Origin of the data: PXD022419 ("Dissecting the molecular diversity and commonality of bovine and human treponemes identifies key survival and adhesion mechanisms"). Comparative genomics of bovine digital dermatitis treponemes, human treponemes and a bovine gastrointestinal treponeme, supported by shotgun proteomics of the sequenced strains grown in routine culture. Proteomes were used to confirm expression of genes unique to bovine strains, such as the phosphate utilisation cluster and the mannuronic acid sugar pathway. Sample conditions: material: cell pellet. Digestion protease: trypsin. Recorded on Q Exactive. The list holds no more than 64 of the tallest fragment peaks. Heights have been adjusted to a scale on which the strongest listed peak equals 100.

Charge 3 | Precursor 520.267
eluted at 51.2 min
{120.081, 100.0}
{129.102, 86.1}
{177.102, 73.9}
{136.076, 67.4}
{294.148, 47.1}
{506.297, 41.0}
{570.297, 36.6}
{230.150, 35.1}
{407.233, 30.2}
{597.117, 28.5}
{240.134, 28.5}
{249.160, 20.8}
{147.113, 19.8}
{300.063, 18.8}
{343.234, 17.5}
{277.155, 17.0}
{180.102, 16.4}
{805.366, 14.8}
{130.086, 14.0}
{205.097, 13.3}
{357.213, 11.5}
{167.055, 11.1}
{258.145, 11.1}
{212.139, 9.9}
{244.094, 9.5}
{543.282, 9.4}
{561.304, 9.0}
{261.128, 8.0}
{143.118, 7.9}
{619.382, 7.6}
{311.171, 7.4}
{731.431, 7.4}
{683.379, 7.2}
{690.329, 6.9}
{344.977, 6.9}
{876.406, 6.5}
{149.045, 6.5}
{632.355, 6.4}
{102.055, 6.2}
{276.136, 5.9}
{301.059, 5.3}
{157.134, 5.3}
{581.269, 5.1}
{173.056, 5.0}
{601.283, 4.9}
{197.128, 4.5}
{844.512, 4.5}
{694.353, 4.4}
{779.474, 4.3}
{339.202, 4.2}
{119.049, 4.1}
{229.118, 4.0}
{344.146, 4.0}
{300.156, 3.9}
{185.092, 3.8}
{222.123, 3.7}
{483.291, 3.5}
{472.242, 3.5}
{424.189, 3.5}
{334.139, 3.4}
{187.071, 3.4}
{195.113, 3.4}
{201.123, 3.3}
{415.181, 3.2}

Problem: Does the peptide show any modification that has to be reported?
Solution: Yes: oxidation on M12.

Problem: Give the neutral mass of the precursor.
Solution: The neutral mass is 1557.779 Da, from (m/z − 1.00728) × 3.

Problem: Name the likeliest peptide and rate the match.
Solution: GFEKVEDALYLM[+15.9949]K
Conf.: almost certain

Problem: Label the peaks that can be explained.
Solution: 147.11 (y1), 294.15 (y2), 407.23 (y3), 570.30 (y4), 683.38 (y5), 205.10 (b2), 334.14 (b3), 561.30 (b5), 805.37 (b7), 876.41 (b8), 129.10 (y1-18), 130.09 (y1-17), 230.15 (y2-64), 276.14 (y2-18), 343.23 (y3-64), 506.30 (y4-64), 619.38 (y5-64), 177.10 (a2), 187.07 (internal-DA), 201.12 (internal-VE-28), 229.12 (internal-VE), 240.13 (internal-EK-18), 249.16 (internal-LY-28), 258.15 (internal-EK), 261.13 (internal-LM[+15.9949]), 277.16 (internal-LY), 300.16 (internal-DAL), 339.20 (internal-EKV-18), 344.15 (internal-VED), 357.21 (internal-EKV), 415.18 (internal-VEDA), 424.19 (internal-YLM[+15.9949]), 472.24 (internal-KVED), 102.06 (imm. E), 120.08 (imm. F), 136.08 (imm. Y)

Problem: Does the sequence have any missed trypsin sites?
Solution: The number of missed sites is 1: after K4.

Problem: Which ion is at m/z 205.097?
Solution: You are looking at b2 at m/z 205.097, which corresponds to the first 2 residues (GF), charge 1+.

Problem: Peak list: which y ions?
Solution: y1, y2, y3, y4 and y5.